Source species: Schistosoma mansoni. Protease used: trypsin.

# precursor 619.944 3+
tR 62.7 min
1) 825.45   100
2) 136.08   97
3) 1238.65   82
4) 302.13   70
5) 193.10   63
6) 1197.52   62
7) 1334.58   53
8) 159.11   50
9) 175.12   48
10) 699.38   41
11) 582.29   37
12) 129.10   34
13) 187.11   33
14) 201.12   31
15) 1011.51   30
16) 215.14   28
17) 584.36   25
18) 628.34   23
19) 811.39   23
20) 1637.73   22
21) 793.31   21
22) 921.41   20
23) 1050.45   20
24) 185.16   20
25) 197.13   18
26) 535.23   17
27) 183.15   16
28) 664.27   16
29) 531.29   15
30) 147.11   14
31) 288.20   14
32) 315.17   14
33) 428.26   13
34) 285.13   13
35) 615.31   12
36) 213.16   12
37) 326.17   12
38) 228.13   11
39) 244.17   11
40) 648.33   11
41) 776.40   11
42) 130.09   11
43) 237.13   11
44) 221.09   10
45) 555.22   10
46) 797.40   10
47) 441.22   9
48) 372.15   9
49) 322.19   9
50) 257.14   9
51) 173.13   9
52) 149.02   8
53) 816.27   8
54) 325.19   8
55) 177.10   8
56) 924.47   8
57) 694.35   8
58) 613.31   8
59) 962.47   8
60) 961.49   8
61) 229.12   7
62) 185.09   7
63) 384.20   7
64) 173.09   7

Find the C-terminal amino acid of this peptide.
Residue: arginine (R).

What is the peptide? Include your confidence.
GYGFVHFEKEEC[+57.0215]AER (very high, 99%)

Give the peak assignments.
175.12 (y1+) | 535.23 (y4+) | 664.27 (y5+) | 793.31 (y6+) | 921.41 (y7+) | 1050.45 (y8+) | 1197.52 (y9+) | 1334.58 (y10+) | 1637.73 (y13+) | 221.09 (b2+) | 193.10 (a2+) | 384.20 (internal FVH) | 441.22 (internal GFVH) | 136.08 (Y immonium)